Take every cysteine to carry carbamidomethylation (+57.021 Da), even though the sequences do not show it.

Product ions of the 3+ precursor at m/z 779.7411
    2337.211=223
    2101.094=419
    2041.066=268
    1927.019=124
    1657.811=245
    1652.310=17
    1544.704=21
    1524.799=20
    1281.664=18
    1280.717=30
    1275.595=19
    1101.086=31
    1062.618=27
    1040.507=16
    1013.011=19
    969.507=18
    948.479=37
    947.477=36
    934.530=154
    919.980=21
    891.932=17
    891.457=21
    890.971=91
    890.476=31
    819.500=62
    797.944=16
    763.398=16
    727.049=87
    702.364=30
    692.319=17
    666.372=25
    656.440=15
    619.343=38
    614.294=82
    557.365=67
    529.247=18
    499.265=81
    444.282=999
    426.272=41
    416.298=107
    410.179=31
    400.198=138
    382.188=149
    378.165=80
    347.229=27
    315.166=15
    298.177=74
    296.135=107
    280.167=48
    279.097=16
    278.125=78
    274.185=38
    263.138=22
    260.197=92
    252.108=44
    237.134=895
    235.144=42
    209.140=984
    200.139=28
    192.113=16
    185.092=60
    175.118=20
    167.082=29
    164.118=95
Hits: {"HVYVDAKDEFAKDYVIPSIK": 0.99}
Modifications: none; Chemical formula: C109H165N25O32; Calculated mass: 2336.2052 Da; Mass error: -1.6 ppm; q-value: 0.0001; Neutral mass: 2336.201 Da; Residues whose order the peaks leave open: H1-V2, A6-K7, D8-E9, F10-A11, I19-K20
Matched peaks:
ion	m/z
internal PS-H2O	167.08
internal PS	185.09
internal AK	200.14
a2	209.14
internal VY-CO	235.14
b2	237.13
y2	260.20
internal VY	263.14
internal DY	279.10
internal IPS-H2O	280.17
internal IPS	298.18
internal DAK	315.17
y3	347.23
internal YVD	378.17
b3-H2O	382.19
b3	400.20
y4-H2O	426.27
y4	444.28
b4	499.27
b9^2	529.25
y5	557.37
b5	614.29
y6	656.44
b12^2	702.36
y7	819.50
y16^2	919.98
y8	934.53
b16^2	947.48
y17^2	969.51
y9	1062.62
b11	1275.60
y11	1280.72
y13	1524.80
y18	2101.09
p	2337.21

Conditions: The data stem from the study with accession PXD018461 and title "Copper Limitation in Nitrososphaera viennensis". Species: Nitrososphaera viennensis EN76. The sample: strain: EN76; material: cells; treatment: copper limitation (TETA chelator); time: 13 days; extract: TRIzol protein extract. Proteins were subjected to digestion with trypsin. Mass spectrometer: Q Exactive Plus. Charge deconvolution was applied to those fragments whose charge was readable.